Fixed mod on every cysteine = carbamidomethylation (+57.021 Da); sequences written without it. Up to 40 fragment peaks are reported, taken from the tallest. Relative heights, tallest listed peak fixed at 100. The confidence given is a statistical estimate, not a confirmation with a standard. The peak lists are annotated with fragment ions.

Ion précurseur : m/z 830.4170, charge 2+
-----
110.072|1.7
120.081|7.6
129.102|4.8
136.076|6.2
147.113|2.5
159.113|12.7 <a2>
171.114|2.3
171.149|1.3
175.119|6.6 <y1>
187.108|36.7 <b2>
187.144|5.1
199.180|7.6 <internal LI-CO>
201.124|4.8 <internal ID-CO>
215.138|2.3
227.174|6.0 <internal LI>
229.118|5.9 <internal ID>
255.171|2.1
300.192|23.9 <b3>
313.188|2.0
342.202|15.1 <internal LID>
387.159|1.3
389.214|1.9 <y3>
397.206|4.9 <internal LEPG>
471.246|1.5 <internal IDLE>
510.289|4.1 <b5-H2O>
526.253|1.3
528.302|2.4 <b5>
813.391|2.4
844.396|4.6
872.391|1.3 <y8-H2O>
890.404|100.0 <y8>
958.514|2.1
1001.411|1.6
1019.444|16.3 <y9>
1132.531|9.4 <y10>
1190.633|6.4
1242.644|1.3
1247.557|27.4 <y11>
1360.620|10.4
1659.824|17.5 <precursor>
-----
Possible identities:
1. SVLIDLEPGTMDS[Formyl]VR: 85%
2. none of these: 15%
Elemental formula: C70H118N18O26S | Matched intensity: 82% | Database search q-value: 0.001 | Protein: Tubulin beta chain (TB927.1.2330, Q4GYY6) | Position in protein: 63-77 | Protein's organism: Trypanosoma brucei | Observed mass: 1658.819 Da | Stretches of unproven order: S1-V2, P8-D12, S13-V14

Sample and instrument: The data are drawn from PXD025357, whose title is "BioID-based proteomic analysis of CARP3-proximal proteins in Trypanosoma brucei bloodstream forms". Species of origin: Trypanosoma brucei. The sample: material: cells; time: bloodstream form. Enzyme used for proteolysis: trypsin. Tandem mass spectra were obtained on Q Exactive. The peak lists were processed by MaxQuant, which moves fragments of known charge to their 1+ m/z.